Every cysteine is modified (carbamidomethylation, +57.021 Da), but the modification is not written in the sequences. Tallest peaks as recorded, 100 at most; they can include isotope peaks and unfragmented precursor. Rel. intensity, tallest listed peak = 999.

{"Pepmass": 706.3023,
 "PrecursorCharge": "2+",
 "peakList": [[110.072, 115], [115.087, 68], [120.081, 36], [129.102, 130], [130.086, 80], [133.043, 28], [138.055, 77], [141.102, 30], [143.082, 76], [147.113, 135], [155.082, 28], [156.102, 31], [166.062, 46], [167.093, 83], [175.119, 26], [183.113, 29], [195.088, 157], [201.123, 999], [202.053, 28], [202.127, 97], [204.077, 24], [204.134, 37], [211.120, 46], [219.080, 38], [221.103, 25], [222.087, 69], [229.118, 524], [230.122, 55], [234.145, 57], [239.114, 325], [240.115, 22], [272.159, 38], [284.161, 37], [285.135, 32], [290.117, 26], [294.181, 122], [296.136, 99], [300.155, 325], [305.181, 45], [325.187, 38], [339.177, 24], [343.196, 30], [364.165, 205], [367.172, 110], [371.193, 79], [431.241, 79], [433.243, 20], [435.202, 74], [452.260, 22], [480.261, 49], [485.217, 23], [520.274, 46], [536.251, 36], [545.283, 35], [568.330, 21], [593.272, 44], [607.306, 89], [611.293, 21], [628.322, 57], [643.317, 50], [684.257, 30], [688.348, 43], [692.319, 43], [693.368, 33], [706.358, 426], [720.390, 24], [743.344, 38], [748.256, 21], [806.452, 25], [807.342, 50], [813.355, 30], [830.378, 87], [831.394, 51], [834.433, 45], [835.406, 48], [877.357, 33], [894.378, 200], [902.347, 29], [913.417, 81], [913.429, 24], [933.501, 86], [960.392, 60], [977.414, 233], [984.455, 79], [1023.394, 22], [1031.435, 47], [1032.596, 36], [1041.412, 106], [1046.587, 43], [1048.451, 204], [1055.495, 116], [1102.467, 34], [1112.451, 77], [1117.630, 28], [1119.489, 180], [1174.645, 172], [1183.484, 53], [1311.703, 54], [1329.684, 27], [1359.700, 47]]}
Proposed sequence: DIAAM(ox)SDM(ox)NHFK (0.99)
Neutral mass: 1410.590 Da
Order not fixed by the main ion series: D1-I2
Assigned peaks: y1 = 147.113, y2 = 294.181, y3 = 431.241, y4 = 545.283, y5 = 692.319, y6 = 807.342, y7 = 894.378, y8 = 1041.412, y9 = 1112.451, y10 = 1183.484, b2 = 229.118, b3 = 300.155, b4 = 371.193, y1-18 = 129.102, y1-17 = 130.086, y5-64 = 628.322, y6-64 = 743.344, y7-64 = 830.378, y7-17 = 877.357, y8-64 = 977.414, y8-18 = 1023.394, y9-64 = 1048.451, y10-64 = 1119.489, a2 = 201.123, a3 = 272.159, a4 = 343.196, int AAM(ox) = 290.117, imm H = 110.072, imm F = 120.081, a2 M+1 = 202.127, b2 M+1 = 230.122

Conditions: The study's record names Spodoptera frugiperda and Trichoplusia ni. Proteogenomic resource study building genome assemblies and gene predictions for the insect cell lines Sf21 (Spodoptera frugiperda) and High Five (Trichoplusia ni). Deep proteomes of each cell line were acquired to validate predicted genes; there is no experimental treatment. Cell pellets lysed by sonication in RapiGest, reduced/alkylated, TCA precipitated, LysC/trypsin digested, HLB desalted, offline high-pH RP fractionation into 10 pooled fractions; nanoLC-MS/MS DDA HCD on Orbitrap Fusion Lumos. Experimental condition: strain: Sf21; material: cells; extract: tryptic peptides, high pH reversed-phase prefractionated; method: MaxQuant Andromeda peak list, HCD FTMS. The digestion used trypsin. Charge deconvolution was applied to those fragments whose charge was readable.